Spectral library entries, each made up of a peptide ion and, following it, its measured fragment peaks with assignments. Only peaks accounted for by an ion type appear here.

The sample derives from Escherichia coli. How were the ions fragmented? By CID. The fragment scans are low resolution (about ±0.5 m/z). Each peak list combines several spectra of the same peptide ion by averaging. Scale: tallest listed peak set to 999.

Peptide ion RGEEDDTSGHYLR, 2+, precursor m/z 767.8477
343.2;68 <b3>
472.4;103 <b4>
542.8;201 <b10++>
570.2;158 <b5-NH3>
587.3;621 <b5>
624.4;173 <b11++>
681.0;107 <b12++ or y12-H2O++>
685.3;151 <b6-NH3>
702.3;904 <b6>
703.3;290 <b6 13C>
732.4;84 <y6>
759.1;767 <precursor-H2O++>
833.4;999 <y7>
834.5;386 <y7 13C>
930.4;90 <b9-NH3>
947.5;160 <b9>
948.5;653 <y8>
949.5;257 <y8 13C>
1063.5;121 <y9>
1084.4;68 <b10>
1192.5;66 <y10>
1360.6;123 <b12>
1361.7;71 <b12 13C>
1378.6;90 <y12>
1379.5;68 <y12 13C>
Confidence: almost certain